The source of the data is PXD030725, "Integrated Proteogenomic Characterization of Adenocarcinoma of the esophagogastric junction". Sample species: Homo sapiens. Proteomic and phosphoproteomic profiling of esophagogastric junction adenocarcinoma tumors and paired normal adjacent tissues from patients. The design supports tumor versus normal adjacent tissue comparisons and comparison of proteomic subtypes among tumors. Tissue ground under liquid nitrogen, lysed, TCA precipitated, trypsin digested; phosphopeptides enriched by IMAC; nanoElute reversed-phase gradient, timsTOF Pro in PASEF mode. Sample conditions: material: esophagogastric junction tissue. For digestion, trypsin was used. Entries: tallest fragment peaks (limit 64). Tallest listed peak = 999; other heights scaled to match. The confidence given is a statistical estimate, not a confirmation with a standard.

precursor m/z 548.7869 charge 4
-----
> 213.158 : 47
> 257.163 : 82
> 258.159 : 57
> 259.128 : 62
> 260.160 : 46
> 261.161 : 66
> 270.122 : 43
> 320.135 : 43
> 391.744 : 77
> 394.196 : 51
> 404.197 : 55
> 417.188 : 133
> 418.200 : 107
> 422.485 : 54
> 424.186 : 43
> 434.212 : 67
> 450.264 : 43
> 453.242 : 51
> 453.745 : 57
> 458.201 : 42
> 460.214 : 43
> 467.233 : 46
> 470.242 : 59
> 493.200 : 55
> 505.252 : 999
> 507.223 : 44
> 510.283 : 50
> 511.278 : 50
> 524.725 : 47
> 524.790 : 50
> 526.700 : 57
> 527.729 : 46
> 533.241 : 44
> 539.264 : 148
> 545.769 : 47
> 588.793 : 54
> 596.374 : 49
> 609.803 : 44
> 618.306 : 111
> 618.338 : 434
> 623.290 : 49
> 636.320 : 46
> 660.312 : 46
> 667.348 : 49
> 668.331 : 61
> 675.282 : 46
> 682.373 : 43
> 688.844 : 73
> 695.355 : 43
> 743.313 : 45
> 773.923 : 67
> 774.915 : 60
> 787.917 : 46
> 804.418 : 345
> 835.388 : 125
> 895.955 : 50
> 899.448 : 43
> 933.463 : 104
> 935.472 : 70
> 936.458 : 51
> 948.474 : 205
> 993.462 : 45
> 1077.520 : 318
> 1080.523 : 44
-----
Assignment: VLVPEHEKDVLEWIAC[+57.0215]VR (confidence 90%)
Modifications: carbamidomethylation on C16
Calculated mass: 2191.1460 Da
Precursor mass error: -12.5 ppm
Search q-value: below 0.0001
Fragment ions: 213.16 = b2; 257.16 = y2-NH3; 394.20 = y6-NH3^2+; 417.19 = y3-NH3; 434.21 = y3; 467.23 = y7^2+; 493.20 = PEHE internal; 505.25 = y4; 618.34 = y5; 787.92 = b13^2+; 804.42 = b7; 933.46 = y7